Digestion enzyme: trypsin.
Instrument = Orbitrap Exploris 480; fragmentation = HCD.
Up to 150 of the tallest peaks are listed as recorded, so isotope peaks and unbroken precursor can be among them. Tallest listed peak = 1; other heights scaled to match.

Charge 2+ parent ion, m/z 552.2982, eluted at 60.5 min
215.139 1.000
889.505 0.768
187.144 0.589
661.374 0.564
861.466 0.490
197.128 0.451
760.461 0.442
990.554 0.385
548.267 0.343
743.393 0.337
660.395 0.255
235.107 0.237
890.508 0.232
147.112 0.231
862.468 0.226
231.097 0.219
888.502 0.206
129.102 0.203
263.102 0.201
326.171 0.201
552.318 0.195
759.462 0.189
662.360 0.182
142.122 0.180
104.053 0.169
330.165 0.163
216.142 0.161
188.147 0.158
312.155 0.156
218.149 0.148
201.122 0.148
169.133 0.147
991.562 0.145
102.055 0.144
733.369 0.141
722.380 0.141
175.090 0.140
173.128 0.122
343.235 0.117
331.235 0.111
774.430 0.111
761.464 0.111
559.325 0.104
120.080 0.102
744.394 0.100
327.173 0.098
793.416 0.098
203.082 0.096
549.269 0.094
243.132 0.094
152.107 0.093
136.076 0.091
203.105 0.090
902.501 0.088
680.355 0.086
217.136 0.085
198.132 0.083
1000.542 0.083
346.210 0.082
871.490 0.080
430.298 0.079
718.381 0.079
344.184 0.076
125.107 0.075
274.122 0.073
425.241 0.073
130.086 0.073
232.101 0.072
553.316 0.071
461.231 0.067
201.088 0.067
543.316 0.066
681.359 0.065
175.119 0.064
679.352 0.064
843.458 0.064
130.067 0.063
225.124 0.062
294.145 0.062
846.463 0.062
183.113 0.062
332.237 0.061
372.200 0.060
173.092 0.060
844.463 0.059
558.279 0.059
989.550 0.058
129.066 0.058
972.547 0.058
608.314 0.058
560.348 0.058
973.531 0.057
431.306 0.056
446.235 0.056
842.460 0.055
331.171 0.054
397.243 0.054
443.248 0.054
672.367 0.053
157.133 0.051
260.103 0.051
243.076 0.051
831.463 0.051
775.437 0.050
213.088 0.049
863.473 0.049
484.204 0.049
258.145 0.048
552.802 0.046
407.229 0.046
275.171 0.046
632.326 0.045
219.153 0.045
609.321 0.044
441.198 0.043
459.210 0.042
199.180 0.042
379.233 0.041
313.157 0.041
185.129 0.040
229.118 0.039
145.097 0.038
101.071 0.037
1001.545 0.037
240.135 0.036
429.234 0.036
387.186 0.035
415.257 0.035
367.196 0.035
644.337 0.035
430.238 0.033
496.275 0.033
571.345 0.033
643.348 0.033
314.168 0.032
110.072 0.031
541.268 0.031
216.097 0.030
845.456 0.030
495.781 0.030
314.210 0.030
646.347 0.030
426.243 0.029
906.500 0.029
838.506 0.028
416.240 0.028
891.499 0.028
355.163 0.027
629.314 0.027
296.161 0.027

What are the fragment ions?
y1: 147.11
y2: 275.17
y3: 346.21
y4: 461.23
y5: 548.27
y7: 774.43
y8: 861.47
b2: 243.13
b3: 330.17
b4: 443.25
y1-H2O: 129.10
y1-NH3: 130.09
y2-NH3: 258.15
y6-H2O: 643.35
y8-H2O: 843.46
b2-H2O: 225.12
b3-H2O: 312.16
b4-H2O: 425.24
a1: 102.06
a2: 215.14
a4: 415.26
internal-LSDA: 387.19
internal-LLSD: 429.23
Q immonium: 101.07
a2 isotope: 216.14
b3-H2O isotope: 313.16
b3 isotope: 331.17
b4-H2O isotope: 426.24
y5 isotope: 549.27
y7 isotope: 775.44
y8-H2O isotope: 844.46
y8 isotope: 862.47
y8 2nd isotope: 863.47

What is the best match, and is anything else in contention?
EISLLSDAQK [near certain, 99%]
Probably co-isolated: MAALM[Oxidation]EVPVK, charge 2, m/z 552.79; its peaks: b2 203.08, b3 274.12, y3 343.24, y5 571.35, y6 718.38, y7 831.46, y8 902.50, y9 973.53